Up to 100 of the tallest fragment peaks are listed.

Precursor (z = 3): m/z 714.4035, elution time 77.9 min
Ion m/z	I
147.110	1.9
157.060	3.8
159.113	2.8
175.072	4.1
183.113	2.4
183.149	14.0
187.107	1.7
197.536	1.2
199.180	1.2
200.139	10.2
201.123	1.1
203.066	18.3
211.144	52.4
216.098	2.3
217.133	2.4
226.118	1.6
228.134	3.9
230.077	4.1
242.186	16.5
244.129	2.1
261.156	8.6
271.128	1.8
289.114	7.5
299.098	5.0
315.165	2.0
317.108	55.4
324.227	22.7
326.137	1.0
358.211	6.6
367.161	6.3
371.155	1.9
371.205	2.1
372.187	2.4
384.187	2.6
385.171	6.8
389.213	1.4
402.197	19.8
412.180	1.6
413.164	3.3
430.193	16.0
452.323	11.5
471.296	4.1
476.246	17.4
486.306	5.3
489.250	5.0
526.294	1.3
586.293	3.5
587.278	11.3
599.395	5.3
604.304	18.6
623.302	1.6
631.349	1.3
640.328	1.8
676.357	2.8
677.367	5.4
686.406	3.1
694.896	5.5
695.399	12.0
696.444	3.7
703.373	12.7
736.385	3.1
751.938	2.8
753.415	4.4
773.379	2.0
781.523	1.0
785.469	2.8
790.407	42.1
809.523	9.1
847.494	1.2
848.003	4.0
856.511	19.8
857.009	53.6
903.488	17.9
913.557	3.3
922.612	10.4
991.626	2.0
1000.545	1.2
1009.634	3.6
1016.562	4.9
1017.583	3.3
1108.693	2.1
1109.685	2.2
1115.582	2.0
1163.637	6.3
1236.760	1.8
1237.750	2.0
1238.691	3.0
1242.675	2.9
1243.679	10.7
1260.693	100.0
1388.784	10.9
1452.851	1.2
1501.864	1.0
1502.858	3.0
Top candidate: SDNLPLIKPFLLSVQSQNK (very strong)
Calculated mass: 2140.1892 Da
Error: -0.2 ppm
Explained intensity: 78%
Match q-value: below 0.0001
Source protein: Clathrin heavy chain (SMACR_05963, A0A8S8ZQY1)
Protein positions: 1450-1468
Species: Sordaria macrospora
Observed mass: 2140.189 Da
Residues whose order the peaks leave open: S1-D2, P5-L6, N18-K19
Labelled peaks: SV-CO internal at 159.113 | a2 at 175.072 | LS-H2O internal at 183.113 | LP-CO internal at 183.149 | SV internal at 187.107 | NL-CO internal at 200.139 | LS internal at 201.123 | b2 at 203.066 | LP internal at 211.144 | QS internal at 216.098 | NL internal at 228.134 | DN internal at 230.077 | IK internal at 242.186 | y2-NH3 at 244.129 | y2 at 261.156 | a3 at 289.114 | b3-H2O at 299.098 | SVQ internal at 315.165 | b3 at 317.108 | LPL internal at 324.227 | PFL internal at 358.211 | y3-H2O at 371.205 | y3-NH3 at 372.187 | y3 at 389.213 | a4 at 402.197 | b4-H2O at 412.180 | b4-NH3 at 413.164 | b4 at 430.193 | PLIK internal at 452.323 | PFLL internal at 471.296 | y4 at 476.246 | IKPF internal at 486.306 | y5-H2O at 586.293 | y5-NH3 at 587.278 | y5 at 604.304 | b6-NH3 at 623.302 | b6 at 640.328 | y12(2+) at 694.896 | PLIKPF internal at 696.444 | y6 at 703.373 | b7-NH3 at 736.385 | b7 at 753.415 | y7-NH3 at 773.379 | y7 at 790.407 | y15-H2O(2+) at 847.494 | y15-NH3(2+) at 848.003 | y15(2+) at 856.511 | y8 at 903.488 | y9 at 1016.562 | y10 at 1163.637 | y11-H2O at 1242.675 | y11-NH3 at 1243.679 | y11 at 1260.693 | y12 at 1388.784 | y13 at 1501.864

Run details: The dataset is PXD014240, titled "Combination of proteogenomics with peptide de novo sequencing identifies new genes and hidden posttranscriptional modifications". The sample derives from Sordaria macrospora. Conditions of this sample: strain: R19027 (wild type); genotype: wild type; genome: PRJNA391581; material: mycelium; time: 7 days; medium: BMM liquid medium; method: trypsin digestion, pH 8. Protease used: trypsin.